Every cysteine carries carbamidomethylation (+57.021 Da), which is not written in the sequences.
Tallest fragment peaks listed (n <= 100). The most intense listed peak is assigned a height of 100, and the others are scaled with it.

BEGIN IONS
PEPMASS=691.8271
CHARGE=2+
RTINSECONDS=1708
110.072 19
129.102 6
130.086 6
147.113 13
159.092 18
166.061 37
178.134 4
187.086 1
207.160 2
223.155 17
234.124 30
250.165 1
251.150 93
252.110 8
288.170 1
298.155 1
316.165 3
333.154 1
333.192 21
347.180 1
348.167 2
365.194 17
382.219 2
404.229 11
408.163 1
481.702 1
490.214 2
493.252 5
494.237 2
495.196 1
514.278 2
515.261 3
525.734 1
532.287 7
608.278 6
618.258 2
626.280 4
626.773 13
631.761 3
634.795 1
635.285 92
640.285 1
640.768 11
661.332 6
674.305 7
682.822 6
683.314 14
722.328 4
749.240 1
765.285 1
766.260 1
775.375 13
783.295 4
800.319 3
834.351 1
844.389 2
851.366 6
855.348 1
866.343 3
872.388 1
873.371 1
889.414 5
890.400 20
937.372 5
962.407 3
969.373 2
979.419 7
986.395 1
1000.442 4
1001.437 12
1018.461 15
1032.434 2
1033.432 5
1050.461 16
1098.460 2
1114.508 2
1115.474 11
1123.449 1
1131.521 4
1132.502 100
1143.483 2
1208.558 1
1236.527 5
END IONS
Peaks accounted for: 147.113: y1 +K, 333.192: y2 +W, 404.229: y3 +A, 532.287: y4 +Q, 661.332: y5 +E, 775.375: y6 +N, 890.400: y7 +N(deam), 1018.461: y8 +Q, 1132.502: y9 +N, 635.285: y10^2 +H, 251.150: b2 +IH, 365.194: b3 +N, 493.252: b4 +Q, 608.278: b5 +N(deam), 722.328: b6 +N, 851.366: b7 +E, 979.419: b8 +Q, 490.214: b8^2, 1050.461: b9 +A, 525.734: b9^2, 129.102: y1-18, 130.086: y1-17, 316.165: y2-17, 514.278: y4-18, 515.261: y4-17, 872.388: y7-18, 873.371: y7-17, 1000.442: y8-18, 1001.437: y8-17, 1115.474: y9-17, 626.280: y10-18^2, 626.773: y10-17^2, 347.180: b3-18, 348.167: b3-17, 481.702: b8-17^2, 1033.432: b9-17, 223.155: a2, 682.822: parent-18^2, 683.314: parent-17^2, 252.110: internal HN, 495.196: internal HNQN(deam), 110.072: immonium H, 159.092: immonium W
Assignment: IHNQN(deam)NEQAWK, good
Mods: deamidation on N5
Chemical formula: C59H87N19O20
Precursor mass error: +1.6 ppm
Protein: Holocytochrome c-type synthase (HCCS, P53701)
Residues: 153-163
Neutral mass: 1381.640 Da
Residues whose order the peaks leave open: none

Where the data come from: organism=Homo sapiens. Enzyme used for proteolysis: trypsin. Spectra were acquired by HCD fragmentation.